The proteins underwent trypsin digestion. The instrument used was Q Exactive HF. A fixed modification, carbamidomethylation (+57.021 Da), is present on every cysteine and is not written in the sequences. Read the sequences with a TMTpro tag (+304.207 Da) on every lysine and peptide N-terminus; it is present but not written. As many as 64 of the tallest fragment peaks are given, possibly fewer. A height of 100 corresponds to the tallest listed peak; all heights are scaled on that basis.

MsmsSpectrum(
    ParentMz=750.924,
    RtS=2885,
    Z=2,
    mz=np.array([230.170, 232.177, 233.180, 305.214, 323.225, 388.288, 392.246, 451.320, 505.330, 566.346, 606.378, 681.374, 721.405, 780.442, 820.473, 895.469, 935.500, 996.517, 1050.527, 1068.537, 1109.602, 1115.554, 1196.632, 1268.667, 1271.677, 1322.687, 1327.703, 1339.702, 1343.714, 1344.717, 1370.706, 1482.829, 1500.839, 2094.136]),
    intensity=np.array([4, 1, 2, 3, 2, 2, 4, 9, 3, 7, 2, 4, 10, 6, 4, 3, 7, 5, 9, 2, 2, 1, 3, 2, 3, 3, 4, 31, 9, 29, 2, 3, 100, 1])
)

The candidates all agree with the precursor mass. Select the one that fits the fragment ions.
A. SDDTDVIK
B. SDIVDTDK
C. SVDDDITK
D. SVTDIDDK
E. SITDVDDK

SITDVDDK, choice E. In terms of matched b and y ions, the counts are 4 for A, 6 for B, 4 for C, 8 for D and 14 for E.

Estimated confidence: confident
Peak labels: whole tag = 305.21, b1 = 392.25, y1 = 451.32, b2 = 505.33, y2 = 566.35, b3 = 606.38, y3 = 681.37, b4 = 721.41, y4 = 780.44, b5 = 820.47, y5 = 895.47, b6 = 935.50, y6 = 996.52, b7 = 1050.53, y7 = 1109.60, precursor = 1500.84